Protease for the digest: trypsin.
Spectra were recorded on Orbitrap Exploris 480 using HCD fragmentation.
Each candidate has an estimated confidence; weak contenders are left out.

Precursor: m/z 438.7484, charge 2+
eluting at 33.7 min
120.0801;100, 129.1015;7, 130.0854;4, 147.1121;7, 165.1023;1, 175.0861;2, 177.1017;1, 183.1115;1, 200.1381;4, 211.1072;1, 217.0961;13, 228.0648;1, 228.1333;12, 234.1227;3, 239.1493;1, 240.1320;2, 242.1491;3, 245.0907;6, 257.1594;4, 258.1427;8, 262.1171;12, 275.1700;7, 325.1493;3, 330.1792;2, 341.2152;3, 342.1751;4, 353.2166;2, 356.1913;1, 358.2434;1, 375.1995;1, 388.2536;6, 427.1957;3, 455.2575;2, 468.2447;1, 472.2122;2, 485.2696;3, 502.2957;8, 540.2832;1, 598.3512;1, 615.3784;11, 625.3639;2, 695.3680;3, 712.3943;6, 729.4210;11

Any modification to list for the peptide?
Nope.

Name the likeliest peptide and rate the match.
{"FNLNLQK": "99%"}

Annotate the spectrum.
immonium F 120.0801; y1-H2O 129.1015; y1-NH3 130.0854; y1 147.1121; NL-CO internal 200.1381; NL internal 228.1333; a2 234.1227; LQ internal 242.1491; b2-NH3 245.0907; y2-H2O 257.1594; y2-NH3 258.1427; b2 262.1171; y2 275.1700; LNL internal 341.2152; NLN internal 342.1751; NLQ internal 356.1913; b3 375.1995; y3 388.2536; NLNL internal 455.2575; b4-NH3 472.2122; y4-NH3 485.2696; y4 502.2957; y5-NH3 598.3512; y5 615.3784; y6-NH3 712.3943; y6 729.4210

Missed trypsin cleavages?
Zero.

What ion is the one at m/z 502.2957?
At m/z 502.2957: y4, corresponding to the last 4 residues (NLQK), charge 1+.

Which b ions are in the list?
b2 and b3.